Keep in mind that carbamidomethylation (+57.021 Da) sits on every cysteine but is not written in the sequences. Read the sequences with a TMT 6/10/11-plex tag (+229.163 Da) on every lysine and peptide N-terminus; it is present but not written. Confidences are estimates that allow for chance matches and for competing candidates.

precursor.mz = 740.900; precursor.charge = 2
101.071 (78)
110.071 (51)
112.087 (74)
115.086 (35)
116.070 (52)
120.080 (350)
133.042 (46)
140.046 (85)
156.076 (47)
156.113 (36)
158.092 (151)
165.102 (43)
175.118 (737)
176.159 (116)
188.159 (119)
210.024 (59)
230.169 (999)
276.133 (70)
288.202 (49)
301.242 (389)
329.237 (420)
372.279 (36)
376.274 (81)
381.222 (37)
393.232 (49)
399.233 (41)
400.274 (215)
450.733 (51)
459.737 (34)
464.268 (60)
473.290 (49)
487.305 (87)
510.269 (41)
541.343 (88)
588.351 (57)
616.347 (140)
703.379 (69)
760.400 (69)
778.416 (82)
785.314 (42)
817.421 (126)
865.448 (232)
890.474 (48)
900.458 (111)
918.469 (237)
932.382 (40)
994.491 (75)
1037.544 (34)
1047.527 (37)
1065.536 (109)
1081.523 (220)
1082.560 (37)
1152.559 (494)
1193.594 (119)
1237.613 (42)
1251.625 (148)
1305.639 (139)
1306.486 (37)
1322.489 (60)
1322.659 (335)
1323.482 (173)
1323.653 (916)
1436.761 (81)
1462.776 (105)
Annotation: y1 (175.118) | y2 (288.202) | y7 (778.416) | y8 (865.448) | y9 (994.491) | y10 (1081.523) | y11 (1152.559) | b1 (329.237) | b2 (400.274) | b3 (487.305) | b4 (616.347) | b5 (703.379) | b6 (760.400) | b7 (817.421) | b8 (918.469) | b9 (1065.536) | b10 (1193.594) | y1-NH3 (158.092) | y3-NH3 (399.233) | b8-H2O (900.458) | b9-H2O (1047.527) | a1 (301.242) | a2 (372.279) | a4 (588.351) | a8 (890.474) | a9 (1037.544) | int(FQ) (276.133) | imm. Q (101.071) | imm. R-NH3 (112.087) | imm. F (120.080) | cleaved tag (230.169)
ID: VASESGGTFQLR, probability 0.99
PTMs: only the fixed ones | Formula: C61[13C]4H106N17[15N]O21 | Cleavages seen: 11 of 11 | Source protein: Kinesin motor domain-containing protein (NEMVEDRAFT_v1g168976, A7SCK0) | Residues: 1014-1025

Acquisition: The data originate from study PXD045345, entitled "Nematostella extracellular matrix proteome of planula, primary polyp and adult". Derived from Nematostella vectensis. Proteins were subjected to digestion with trypsin. What were the spectra measured on? Q Exactive.